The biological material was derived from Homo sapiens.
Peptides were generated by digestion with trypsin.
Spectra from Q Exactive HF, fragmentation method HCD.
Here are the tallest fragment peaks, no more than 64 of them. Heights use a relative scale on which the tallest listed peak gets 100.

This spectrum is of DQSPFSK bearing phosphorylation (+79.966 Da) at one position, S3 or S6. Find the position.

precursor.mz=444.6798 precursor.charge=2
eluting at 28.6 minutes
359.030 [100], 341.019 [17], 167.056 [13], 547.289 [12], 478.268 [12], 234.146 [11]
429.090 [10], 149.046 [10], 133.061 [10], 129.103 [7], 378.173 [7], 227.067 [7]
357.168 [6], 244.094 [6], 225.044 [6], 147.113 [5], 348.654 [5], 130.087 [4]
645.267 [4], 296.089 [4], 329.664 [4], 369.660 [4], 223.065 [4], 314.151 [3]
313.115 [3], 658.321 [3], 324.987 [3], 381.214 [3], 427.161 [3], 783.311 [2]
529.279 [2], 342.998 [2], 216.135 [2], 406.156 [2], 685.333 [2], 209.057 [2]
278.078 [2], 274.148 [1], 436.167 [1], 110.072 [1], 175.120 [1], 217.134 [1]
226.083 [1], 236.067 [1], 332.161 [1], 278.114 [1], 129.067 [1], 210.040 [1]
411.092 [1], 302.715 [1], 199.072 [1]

DQS(+79.97)PFSK, with S3 as the site. What is seen for y2+ at 234.146, y3+ at 381.214 and y4+ at 478.268 fits S3 and does not fit S6.

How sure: confident, 99%
Labelled peaks:
y1-H2O+ 129.10
y1-NH3+ 130.09
y1+ 147.11
y2-H2O+ 216.14
b2-H2O+ 226.08
b2-NH3+ 227.07
y2+ 234.15
b2+ 244.09
y5-H3PO4++ 274.15
b3-H3PO4+ 313.12
int PFS-H2O 314.15
int PFS 332.16
y3+ 381.21
b3+ 411.09
p-NH3++ 436.17
y4+ 478.27
y5-H3PO4+ 547.29
y5+ 645.27